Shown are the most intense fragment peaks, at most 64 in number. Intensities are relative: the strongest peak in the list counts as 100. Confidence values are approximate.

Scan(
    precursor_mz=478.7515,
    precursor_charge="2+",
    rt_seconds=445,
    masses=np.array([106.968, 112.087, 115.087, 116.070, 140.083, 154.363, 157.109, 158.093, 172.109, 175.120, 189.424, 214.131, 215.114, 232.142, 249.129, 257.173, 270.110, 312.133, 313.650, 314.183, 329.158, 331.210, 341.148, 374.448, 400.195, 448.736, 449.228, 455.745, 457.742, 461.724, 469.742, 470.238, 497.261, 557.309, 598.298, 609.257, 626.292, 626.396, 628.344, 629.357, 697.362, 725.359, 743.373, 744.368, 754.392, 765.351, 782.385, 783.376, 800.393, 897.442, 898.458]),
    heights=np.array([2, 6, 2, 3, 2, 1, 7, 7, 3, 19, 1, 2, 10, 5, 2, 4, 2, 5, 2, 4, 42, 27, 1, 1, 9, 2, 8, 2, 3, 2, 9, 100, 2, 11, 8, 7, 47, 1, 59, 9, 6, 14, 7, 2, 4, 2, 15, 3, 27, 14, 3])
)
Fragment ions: 175.12 is y1, 232.14 is y2, 331.21 is y3, 557.31 is y5, 628.34 is y6, 743.37 is y7, 800.39 is y8, 214.13 is b2, 329.16 is b3, 400.20 is b4, 249.13 is b5^2, 626.29 is b6, 313.65 is b6^2, 725.36 is b7, 782.39 is b8, 157.11 is y1-18, 158.09 is y1-17, 215.11 is y2-17, 314.18 is y3-17, 312.13 is b3-17, 765.35 is b8-17, 598.30 is a6, 697.36 is a7, 754.39 is a8, 469.74 is prec-18^2, 470.24 is prec-17^2, 341.15 is int. GDAP, 112.09 is immonium R-17
Best hit: RGDAPEVGR - 99%
Mods: none
Formula: C38H65N15O14
Error: +5.1 ppm
Cleavages seen: 8 of 8
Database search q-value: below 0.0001
Species: Nitratidesulfovibrio vulgaris
Observed mass: 955.488 Da
Residues whose order the peaks leave open: none

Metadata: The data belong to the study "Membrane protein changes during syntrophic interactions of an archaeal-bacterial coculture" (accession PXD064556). Species listed for the study: Nitratidesulfovibrio vulgaris str. Hildenborough and Methanococcus maripaludis S2. Sample conditions: material: whole cells; medium: CCMA medium, anaerobic, 37 °C; time: stationary phase. Protease for the digest: trypsin. The spectra come from Orbitrap Exploris 480, and fragmentation was by HCD.